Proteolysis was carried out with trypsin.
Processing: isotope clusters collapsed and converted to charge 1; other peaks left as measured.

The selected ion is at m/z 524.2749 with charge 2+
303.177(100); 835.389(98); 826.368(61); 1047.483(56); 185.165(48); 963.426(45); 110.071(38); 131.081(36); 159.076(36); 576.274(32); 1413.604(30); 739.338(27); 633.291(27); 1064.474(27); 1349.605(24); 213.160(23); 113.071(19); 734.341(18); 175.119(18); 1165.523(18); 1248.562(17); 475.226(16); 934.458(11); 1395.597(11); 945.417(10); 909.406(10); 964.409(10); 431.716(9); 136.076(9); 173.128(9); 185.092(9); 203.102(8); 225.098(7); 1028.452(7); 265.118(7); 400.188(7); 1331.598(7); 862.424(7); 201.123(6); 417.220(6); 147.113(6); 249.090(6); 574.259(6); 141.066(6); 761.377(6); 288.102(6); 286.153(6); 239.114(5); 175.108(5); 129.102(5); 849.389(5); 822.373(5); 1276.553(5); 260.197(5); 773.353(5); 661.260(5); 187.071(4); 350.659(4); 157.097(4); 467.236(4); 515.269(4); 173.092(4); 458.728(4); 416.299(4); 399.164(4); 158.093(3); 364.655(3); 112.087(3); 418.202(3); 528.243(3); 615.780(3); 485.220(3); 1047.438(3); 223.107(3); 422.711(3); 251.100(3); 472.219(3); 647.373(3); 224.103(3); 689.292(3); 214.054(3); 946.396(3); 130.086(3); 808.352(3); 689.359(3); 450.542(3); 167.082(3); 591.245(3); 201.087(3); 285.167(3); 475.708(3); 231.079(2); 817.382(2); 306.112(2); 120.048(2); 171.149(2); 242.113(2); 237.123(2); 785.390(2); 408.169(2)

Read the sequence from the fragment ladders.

The precursor has m/z 524.2749 and charge 2+, which gives a neutral mass of 1046.535 Da.

From the C-terminus, the y series, with water plus one proton (19.018) as its origin:
y1 175.119: +156.101 = R
y2 303.177: +128.058 = Q
y3 417.220: +114.043 = N
y5 633.291: +216.071 = possibly D + T, or E + S (order not shown)
y6 734.341: +101.050 = T
y7 835.389: +101.048 = T
y8 934.458: +99.069 = V
MH+ minus the last y ion: 113.08 = L/I

That gives LVTT(216.071 Da)NQR; these steps do not settle the rest. Mass does not tell L from I, so L stands for either.

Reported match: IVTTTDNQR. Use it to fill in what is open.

TD weighs 216.075, for the gap of 216.071.
Calculated mass 1046.536 Da; observed 1046.535 Da.

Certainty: secure, 99%
Peak annotations: [(175.119, "y1 +R"), (303.177, "y2 +Q"), (417.220, "y3 +N"), (633.291, "y5 +TD"), (734.341, "y6 +T"), (835.389, "y7 +T"), (418.202, "y7^2"), (934.458, "y8 +V"), (213.160, "b2 +IV"), (158.093, "y1-17"), (285.167, "y2-18"), (286.153, "y2-17"), (817.382, "y7-18"), (458.728, "y8-18^2"), (185.165, "a2"), (515.269, "prec-18^2"), (112.087, "imm. R-17")]